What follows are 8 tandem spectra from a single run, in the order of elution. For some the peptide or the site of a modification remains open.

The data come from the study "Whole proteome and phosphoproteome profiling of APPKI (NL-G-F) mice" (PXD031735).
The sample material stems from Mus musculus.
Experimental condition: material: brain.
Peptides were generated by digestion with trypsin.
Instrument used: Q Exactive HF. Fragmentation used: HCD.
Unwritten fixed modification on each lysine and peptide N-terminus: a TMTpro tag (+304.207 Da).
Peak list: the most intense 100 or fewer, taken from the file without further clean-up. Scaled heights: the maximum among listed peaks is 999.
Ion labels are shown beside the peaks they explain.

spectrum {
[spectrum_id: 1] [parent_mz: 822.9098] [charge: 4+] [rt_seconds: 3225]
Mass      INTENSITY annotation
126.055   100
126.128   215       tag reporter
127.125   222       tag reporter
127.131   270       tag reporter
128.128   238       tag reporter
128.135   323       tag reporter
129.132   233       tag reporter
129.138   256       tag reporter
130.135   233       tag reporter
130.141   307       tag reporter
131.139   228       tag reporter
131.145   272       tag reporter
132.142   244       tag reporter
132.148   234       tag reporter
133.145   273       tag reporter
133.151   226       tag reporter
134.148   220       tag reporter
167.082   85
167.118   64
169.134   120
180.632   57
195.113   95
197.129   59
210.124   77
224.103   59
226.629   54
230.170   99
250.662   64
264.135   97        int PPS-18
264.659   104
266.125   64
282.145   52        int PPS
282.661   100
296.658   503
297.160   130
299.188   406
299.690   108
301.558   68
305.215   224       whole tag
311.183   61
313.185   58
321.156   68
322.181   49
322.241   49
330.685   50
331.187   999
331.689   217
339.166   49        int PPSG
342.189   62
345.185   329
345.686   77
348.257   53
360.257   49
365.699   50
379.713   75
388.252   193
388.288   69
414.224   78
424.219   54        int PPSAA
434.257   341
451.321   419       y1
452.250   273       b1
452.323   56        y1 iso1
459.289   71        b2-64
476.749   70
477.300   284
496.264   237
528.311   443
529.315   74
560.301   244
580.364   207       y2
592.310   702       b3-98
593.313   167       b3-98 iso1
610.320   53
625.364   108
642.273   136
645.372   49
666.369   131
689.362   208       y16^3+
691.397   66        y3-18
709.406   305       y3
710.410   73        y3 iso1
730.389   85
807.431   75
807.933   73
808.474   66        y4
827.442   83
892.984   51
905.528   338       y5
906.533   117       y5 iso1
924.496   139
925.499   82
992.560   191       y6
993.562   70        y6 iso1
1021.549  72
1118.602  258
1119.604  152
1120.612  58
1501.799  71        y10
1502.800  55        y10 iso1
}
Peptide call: M[Oxidation]AS[Phospho]PPPSGPPSAAHTPFHQSPVEEK via the M+1 peak
How sure: fairly high
Other possibilities: none
Formula: C130[13C]14H222N33[15N]4O46PS | Explained intensity: 49%

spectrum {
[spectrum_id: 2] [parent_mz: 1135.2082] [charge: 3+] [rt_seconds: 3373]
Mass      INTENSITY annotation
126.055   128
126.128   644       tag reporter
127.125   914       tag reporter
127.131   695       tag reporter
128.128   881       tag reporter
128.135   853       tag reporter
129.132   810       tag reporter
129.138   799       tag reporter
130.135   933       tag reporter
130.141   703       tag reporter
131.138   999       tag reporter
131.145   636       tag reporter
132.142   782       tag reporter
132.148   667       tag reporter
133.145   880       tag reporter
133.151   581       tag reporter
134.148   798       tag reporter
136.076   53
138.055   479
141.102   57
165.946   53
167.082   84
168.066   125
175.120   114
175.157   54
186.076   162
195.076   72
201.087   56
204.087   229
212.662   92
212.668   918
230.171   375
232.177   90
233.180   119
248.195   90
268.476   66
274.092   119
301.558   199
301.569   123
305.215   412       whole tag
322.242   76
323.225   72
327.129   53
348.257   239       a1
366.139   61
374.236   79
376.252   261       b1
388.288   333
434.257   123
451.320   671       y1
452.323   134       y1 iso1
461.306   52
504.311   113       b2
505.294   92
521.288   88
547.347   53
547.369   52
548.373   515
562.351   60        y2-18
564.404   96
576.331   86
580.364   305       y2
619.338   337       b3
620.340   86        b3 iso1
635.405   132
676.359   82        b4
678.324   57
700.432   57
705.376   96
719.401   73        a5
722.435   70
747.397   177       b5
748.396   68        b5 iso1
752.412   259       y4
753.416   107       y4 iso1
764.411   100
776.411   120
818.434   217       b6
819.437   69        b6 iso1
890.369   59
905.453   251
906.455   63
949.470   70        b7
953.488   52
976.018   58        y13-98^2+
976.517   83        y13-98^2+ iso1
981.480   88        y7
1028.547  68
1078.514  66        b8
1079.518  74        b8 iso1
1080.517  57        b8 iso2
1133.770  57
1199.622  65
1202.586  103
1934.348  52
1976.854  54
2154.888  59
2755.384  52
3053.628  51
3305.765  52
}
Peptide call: AQDGAAMEM[Oxidation]QPLKS[Phospho]EEGGDGDEK via the M+2 peak
How sure: fairly high
Other possibilities: none
Formula: C119[13C]21H229N30[15N]6O54PS2 | Explained intensity: 69%

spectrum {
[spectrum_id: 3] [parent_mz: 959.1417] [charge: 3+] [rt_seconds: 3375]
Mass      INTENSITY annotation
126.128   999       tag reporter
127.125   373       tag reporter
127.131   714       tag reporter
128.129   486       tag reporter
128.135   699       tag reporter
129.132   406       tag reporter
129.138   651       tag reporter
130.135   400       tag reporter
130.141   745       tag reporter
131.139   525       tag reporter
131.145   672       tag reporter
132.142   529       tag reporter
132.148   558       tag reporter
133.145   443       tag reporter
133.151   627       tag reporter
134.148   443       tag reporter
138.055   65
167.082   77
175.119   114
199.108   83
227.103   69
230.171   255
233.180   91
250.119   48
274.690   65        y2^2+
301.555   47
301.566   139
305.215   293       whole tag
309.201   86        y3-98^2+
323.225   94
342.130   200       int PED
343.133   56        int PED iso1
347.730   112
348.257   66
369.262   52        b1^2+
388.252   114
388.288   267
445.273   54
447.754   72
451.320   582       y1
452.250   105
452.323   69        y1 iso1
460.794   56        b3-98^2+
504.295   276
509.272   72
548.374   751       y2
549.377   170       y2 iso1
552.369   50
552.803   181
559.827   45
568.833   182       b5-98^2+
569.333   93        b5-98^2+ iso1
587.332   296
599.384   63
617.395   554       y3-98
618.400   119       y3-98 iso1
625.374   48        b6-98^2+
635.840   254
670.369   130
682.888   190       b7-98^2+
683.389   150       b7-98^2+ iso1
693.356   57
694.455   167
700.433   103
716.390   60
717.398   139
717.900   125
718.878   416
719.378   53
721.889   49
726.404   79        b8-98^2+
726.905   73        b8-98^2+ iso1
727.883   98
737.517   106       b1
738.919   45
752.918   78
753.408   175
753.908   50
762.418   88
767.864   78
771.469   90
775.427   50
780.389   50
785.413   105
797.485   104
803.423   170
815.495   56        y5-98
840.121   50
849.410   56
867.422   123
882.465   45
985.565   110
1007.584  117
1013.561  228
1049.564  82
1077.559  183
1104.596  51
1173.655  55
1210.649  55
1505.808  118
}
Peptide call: KNS[Phospho]TDLDSAPEDPTS[Phospho]PK via the M+1 peak
How sure: low
Other possibilities: KNS[Phospho]TDLDSAPEDPT[Phospho]SPK via the M+1 peak (very low); KNST[Phospho]DLDSAPEDPTS[Phospho]PK via the M+1 peak (very low)
The peaks do not settle the modification site.

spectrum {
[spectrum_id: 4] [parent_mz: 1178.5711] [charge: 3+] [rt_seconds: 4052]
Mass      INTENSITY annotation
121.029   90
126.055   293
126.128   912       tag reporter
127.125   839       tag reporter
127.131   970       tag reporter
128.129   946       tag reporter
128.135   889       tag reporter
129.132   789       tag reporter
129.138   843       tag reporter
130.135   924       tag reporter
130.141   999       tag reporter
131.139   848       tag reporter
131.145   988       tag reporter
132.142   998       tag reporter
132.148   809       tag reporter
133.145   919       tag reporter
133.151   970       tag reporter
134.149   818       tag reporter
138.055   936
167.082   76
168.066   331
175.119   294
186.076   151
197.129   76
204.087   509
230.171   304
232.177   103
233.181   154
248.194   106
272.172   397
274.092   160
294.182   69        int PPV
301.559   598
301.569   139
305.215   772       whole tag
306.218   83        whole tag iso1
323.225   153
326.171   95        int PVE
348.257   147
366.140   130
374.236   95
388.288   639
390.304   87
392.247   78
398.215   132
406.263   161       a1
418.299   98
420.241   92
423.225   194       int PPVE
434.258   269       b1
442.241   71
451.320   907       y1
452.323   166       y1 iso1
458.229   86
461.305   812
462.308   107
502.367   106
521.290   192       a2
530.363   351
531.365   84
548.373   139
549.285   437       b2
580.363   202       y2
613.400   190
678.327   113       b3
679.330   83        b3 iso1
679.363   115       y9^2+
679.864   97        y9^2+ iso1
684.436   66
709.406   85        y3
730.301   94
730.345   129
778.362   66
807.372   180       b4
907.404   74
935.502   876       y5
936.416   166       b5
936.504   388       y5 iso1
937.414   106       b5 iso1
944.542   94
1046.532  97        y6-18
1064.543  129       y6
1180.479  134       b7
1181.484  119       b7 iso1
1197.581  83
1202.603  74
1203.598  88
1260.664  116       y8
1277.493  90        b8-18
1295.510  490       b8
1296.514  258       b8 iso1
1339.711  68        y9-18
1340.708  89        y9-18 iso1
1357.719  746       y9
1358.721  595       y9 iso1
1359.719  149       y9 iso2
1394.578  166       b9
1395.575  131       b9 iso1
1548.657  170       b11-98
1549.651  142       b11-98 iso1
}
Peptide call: EDEEEEDDVAT[Phospho]PKPPVEPEEEK via the M+1 peak
How sure: high
Other possibilities: none
Formula: C130[13C]21H238N27[15N]6O60P | Explained intensity: 72%

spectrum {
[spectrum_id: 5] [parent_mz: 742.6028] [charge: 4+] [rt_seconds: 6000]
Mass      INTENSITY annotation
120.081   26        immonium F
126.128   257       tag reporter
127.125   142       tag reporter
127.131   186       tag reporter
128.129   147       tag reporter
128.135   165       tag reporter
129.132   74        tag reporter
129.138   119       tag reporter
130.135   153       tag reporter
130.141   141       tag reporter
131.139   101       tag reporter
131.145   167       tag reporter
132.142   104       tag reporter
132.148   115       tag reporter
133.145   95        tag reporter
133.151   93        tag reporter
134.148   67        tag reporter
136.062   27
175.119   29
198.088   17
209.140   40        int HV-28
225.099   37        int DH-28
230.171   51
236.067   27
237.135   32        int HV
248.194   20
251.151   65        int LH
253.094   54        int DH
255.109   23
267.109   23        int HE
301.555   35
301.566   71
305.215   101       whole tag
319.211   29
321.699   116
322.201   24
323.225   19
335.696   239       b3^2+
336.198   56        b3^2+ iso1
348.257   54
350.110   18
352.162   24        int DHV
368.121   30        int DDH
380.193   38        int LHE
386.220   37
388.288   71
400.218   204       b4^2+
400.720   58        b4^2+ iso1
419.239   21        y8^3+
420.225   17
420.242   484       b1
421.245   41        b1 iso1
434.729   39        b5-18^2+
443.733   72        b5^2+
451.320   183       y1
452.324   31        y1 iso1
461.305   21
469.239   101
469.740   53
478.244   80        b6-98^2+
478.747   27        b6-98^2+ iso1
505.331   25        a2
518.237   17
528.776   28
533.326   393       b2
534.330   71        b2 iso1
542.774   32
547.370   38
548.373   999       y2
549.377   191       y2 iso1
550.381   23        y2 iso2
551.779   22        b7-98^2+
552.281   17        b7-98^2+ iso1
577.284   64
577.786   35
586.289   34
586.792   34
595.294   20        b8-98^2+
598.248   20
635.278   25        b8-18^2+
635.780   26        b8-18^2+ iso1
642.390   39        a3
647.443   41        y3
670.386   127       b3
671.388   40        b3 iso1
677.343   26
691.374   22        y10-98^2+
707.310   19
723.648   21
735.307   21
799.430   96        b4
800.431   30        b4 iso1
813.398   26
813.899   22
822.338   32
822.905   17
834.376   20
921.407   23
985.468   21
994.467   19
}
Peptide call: DLHESS[Phospho]FSLSGS[Phospho]QIDDHVPK via the M+1 peak
How sure: low
Other possibilities: DLHES[Phospho]SFSLSGS[Phospho]QIDDHVPK via the M+1 peak (very low); DLHESS[Phospho]FSLS[Phospho]GSQIDDHVPK via the M+1 peak (very low); DLHESS[Phospho]FS[Phospho]LSGSQIDDHVPK via the M+1 peak (very low)
The peaks do not settle the modification site.

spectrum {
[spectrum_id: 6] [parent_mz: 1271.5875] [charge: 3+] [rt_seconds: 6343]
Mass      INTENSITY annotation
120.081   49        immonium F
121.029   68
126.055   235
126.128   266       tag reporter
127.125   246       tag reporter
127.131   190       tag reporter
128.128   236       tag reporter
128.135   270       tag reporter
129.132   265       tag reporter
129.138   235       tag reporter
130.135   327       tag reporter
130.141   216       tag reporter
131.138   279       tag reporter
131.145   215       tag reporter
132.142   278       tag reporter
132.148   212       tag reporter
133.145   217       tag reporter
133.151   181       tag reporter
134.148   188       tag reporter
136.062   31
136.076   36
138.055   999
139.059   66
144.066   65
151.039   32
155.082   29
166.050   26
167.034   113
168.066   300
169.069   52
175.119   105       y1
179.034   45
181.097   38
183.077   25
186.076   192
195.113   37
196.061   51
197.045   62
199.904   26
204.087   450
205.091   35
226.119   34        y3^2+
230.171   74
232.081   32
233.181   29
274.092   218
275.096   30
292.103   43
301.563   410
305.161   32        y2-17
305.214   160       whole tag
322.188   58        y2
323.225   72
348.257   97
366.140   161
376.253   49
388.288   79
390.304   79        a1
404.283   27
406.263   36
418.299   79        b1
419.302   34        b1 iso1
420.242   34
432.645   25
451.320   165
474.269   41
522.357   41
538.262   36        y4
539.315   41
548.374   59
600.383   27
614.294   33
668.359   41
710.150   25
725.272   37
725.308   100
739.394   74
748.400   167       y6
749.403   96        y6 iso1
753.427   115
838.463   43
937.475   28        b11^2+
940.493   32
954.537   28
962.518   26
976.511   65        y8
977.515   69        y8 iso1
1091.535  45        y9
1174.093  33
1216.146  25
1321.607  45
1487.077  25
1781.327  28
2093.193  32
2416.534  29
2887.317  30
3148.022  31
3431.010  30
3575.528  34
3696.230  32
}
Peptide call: LGEESKEPLS[Phospho]DEDEEDNDDVEPISEFR via the M+2 peak
How sure: low
Other possibilities: LGEES[Phospho]KEPLSDEDEEDNDDVEPISEFR via the M+2 peak (very low); LGEES[Phospho]KEPLSDEDEEDN[Deamidated]DDVEPISEFR via the M+1 peak (very low)

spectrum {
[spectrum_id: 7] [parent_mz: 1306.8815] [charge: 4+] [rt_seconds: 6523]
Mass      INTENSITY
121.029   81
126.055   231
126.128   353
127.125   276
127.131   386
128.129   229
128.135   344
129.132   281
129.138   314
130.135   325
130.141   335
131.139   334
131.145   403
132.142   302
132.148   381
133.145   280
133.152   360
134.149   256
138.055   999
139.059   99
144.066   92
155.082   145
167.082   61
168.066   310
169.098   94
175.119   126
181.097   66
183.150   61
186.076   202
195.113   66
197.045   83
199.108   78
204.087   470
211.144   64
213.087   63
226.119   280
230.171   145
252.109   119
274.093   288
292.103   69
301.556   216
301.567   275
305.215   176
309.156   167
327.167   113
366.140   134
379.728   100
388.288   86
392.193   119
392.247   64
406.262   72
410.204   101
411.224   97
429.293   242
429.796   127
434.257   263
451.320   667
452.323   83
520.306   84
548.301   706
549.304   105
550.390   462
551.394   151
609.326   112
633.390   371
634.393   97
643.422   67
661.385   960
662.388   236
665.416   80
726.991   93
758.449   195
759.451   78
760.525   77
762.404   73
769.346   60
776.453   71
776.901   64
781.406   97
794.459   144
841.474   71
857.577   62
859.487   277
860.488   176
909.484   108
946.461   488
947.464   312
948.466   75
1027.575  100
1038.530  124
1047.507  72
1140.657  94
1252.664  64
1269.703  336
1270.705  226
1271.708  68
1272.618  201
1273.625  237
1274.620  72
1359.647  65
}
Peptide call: none found

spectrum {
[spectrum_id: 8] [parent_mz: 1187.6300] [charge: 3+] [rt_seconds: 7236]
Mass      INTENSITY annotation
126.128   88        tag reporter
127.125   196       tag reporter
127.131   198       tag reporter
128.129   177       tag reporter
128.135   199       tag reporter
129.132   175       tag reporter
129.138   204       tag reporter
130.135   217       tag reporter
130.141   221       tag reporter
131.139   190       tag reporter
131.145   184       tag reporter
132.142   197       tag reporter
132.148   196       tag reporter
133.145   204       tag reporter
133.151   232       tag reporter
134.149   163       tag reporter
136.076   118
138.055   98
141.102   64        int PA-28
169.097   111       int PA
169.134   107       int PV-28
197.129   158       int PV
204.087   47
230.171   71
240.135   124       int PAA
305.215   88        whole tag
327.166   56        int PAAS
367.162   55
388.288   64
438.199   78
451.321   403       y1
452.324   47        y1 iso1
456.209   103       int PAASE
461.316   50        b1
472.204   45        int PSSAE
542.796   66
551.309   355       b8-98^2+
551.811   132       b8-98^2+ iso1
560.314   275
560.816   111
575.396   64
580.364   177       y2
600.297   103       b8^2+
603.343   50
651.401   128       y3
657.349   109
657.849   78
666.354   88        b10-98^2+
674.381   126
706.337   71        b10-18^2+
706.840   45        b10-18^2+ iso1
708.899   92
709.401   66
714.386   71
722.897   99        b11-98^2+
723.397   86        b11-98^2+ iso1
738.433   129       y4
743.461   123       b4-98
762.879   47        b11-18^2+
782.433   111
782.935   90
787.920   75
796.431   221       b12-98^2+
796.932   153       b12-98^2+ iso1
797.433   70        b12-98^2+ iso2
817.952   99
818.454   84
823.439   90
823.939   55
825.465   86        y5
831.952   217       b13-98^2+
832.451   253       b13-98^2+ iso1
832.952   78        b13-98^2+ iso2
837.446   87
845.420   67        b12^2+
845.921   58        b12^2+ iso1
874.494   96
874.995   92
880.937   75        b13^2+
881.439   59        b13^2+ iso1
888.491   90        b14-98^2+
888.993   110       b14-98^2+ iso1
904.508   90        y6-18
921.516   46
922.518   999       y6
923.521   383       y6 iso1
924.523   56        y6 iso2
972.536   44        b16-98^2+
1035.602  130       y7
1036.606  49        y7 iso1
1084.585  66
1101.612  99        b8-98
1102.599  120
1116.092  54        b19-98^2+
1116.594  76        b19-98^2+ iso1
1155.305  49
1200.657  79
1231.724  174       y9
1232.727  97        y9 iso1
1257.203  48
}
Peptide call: RRGS[Phospho]GSVDETLFALPAASEPVIPSSAEK via the M+1 peak
How sure: medium
Other possibilities: RRGSGS[Phospho]VDETLFALPAASEPVIPSSAEK via the M+1 peak (very low)
The peaks do not settle the modification site.